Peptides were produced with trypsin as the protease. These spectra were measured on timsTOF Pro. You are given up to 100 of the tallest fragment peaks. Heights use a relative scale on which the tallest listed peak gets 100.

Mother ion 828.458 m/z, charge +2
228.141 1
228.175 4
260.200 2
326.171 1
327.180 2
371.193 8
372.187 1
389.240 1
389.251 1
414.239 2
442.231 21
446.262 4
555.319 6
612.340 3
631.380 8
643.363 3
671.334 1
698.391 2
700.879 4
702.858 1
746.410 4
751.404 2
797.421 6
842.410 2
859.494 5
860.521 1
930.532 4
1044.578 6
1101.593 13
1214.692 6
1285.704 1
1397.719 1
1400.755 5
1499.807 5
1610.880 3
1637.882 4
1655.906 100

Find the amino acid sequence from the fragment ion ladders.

Precursor m/z 828.458, charge 2+, neutral mass 1654.901 Da.

y ions: C-terminus first, starting mass water plus a proton (19.018):
y2 260.200: +241.182 = tentatively K + L/I, order unknown
y3 389.240: +129.040 = E
y4 446.262: +57.022 = G
y6 631.380: +185.118 = tentatively G + K, order unknown
y7 746.410: +115.030 = D
y8 859.494: +113.084 = L/I
y9 930.532: +71.038 = A
y10 1044.578: +114.046 = N
y11 1101.593: +57.015 = G
y12 1214.692: +113.099 = L/I
y(n) 1400.755: +186.063 = tentatively W, or A + D, or E + G, order unknown
y(n) 1499.807: +99.052 = V
MH+ minus the last y ion: 156.10 = V with the terminal +57.02

With a proton (1.007) as the starting point, the b ladder from the N-terminus reads:
b(n) 371.193: +370.186 = a gap that this step does not resolve
b(n) 442.231: +71.038 = A
b(n) 555.319: +113.088 = L/I
b(n) 612.340: +57.021 = G
b(n) 797.421: +185.081 = tentatively A + N, or G + Q, order unknown

Given the precursor mass, the b ion at 371.193 and the y ion at 1400.755 break bonds that are 115.03 apart: D

What the steps support is [Carbamidomethyl]-VVDALGNALD<185.118>GE<241.182>; they leave the rest open. Leu and Ile weigh the same, so both are written L.

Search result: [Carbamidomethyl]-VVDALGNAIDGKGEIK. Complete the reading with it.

The gap of 185.118 is GK, calculated 185.116.
The gap of 241.182 is IK, calculated 241.179.
Whole peptide: calculated 1654.889 Da, measured 1654.901.

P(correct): 90%
Peaks accounted for: 1655.906: prec, 442.231: b4, 1101.593: y11, 371.193: b3, 631.380: y6, 1044.578: y10, 555.319: b5, 1214.692: y12, 797.421: b8, 1400.755: y14, 1499.807: y15, 859.494: y8, 746.410: y7, 446.262: y4, 228.175: a2, 700.879: y14++, 930.532: y9, 612.340: b6, 643.363: y13++, 414.239: a4, 260.200: y2, 1285.704: y13, 389.240: y3